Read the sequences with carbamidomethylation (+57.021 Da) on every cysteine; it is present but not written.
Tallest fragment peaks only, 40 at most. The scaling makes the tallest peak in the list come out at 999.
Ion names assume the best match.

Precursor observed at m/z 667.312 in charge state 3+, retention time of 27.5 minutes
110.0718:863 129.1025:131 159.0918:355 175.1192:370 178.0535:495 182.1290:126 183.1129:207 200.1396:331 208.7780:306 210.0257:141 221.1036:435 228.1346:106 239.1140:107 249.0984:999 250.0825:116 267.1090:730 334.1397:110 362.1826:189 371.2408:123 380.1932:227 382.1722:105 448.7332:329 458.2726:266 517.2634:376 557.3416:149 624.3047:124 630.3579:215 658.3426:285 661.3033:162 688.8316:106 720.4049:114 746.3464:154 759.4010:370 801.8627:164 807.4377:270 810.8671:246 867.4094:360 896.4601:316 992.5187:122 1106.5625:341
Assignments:
m/z 175.1192: y1
m/z 630.3579: y5
m/z 759.4010: y6
m/z 896.4601: y7
m/z 448.7332: y7²⁺
m/z 517.2634: y8²⁺
m/z 624.3047: y10²⁺
m/z 688.8316: y11²⁺
m/z 746.3464: y12²⁺
m/z 810.8671: y13²⁺
m/z 867.4094: y14²⁺
m/z 267.1090: b2
m/z 380.1932: b3
m/z 801.8627: y13-H2O²⁺
m/z 249.0984: b2-H2O
m/z 362.1826: b3-H2O
m/z 239.1140: a2
m/z 661.3033: precursor-H2O³⁺
m/z 110.0718: imm(H)
Assignment: EHLEDEVDHHENEIVR
Match confidence: 99%
Mods: none; Calculated mass: 1998.9031 Da; Intensity explained: 58%; Bonds covered: 10 of 15; Observed mass: 1998.914 Da

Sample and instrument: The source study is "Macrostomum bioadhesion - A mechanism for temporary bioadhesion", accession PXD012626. Species sampled: Macrostomum lignano. Sample conditions: strain: DV1; material: tail tissue; extract: deglycosylated. Enzyme: trypsin. The measurements used Q Exactive as the mass spectrometer and HCD for fragmentation.